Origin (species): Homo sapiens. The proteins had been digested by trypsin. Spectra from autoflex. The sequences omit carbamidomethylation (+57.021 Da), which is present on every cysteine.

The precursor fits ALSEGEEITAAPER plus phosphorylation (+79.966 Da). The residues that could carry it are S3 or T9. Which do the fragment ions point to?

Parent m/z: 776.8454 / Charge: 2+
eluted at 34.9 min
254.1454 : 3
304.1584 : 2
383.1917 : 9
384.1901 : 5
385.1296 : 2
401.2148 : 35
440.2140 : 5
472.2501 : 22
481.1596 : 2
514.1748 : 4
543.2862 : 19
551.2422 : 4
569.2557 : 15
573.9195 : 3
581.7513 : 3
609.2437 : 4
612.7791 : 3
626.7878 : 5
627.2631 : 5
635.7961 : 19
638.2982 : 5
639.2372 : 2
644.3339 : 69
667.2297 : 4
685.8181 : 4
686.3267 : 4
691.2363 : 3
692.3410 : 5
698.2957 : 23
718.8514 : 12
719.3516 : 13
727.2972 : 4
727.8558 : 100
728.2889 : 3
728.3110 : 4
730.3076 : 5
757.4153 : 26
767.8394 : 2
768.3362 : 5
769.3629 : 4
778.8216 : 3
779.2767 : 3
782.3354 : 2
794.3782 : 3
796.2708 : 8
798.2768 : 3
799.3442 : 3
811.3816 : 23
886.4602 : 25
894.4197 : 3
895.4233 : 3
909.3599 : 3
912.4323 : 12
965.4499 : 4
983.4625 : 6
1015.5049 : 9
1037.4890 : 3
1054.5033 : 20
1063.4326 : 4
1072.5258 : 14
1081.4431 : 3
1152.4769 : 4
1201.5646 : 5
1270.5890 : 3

The ion evidence from y6 at 644.3339, y7 at 757.4153 and y8 at 886.4602 matches a modified S3 and not a modification on T9. The modified site is S3, giving ALS[+79.9663]EGEEITAAPER.

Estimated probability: 0.99
Peak assignments:
m/z 254.1454: b3-H3PO4
m/z 304.1584: y2
m/z 383.1917: b4-H3PO4
m/z 384.1901: y3-NH3
m/z 401.2148: y3
m/z 440.2140: b5-H3PO4
m/z 472.2501: y4
m/z 543.2862: y5
m/z 569.2557: b6-H3PO4
m/z 635.7961: y12-H3PO4 2+
m/z 639.2372: a6
m/z 644.3339: y6
m/z 667.2297: b6
m/z 692.3410: y13-H3PO4 2+
m/z 698.2957: b7-H3PO4
m/z 727.8558: p-H3PO4 2+
m/z 757.4153: y7
m/z 767.8394: p-H2O 2+
m/z 768.3362: p-NH3 2+
m/z 796.2708: b7
m/z 811.3816: b8-H3PO4
m/z 886.4602: y8
m/z 909.3599: b8
m/z 912.4323: b9-H3PO4
m/z 983.4625: b10-H3PO4
m/z 1015.5049: y9
m/z 1054.5033: b11-H3PO4
m/z 1063.4326: b10-H2O
m/z 1072.5258: y10
m/z 1081.4431: b10
m/z 1152.4769: b11
m/z 1201.5646: y11
m/z 1270.5890: y12-H3PO4